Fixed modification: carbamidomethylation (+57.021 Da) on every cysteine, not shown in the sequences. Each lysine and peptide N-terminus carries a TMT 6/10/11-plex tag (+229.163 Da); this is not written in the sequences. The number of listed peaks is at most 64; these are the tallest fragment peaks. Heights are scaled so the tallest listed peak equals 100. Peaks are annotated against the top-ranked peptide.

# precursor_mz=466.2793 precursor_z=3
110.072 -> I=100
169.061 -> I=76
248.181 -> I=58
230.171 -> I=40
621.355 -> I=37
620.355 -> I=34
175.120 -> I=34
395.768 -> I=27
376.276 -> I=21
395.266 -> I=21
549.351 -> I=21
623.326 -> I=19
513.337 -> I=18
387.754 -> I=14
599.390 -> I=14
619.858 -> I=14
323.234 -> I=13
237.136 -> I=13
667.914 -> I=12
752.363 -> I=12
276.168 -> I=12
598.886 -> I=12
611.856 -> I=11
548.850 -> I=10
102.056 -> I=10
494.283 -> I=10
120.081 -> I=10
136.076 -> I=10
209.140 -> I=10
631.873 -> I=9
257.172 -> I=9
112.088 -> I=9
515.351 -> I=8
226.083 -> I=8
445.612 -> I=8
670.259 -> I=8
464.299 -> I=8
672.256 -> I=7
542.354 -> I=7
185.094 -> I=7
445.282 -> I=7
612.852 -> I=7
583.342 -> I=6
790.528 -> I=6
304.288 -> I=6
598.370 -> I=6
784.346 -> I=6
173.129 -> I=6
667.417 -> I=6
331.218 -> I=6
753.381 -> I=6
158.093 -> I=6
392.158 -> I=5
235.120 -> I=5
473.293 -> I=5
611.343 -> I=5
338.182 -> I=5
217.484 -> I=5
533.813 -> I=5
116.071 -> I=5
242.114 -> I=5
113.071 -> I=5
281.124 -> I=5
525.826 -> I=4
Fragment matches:
175.120,y1
323.234,y3^2+
387.754,y4^2+
533.813,y6^2+
331.218,b1
494.283,b2
623.326,b3
752.363,b4
611.856,b6^2+
158.093,y1-NH3
515.351,y2-NH3
102.056,immonium E
112.088,immonium R-NH3
136.076,immonium Y
230.171,cleaved tag
Ranked matches:
1. TYEELKR | 98%
Theoretical neutral mass: 1395.8128 Da | Precursor error: +2.4 ppm | Intensity explained: 23% | Order taken from the database: L5-K6

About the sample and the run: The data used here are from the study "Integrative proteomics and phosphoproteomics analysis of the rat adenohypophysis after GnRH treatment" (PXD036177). Sample species: Rattus norvegicus. The protein sample was treated with trypsin for digestion. MS2 spectra: HCD, acquired on Q Exactive HF.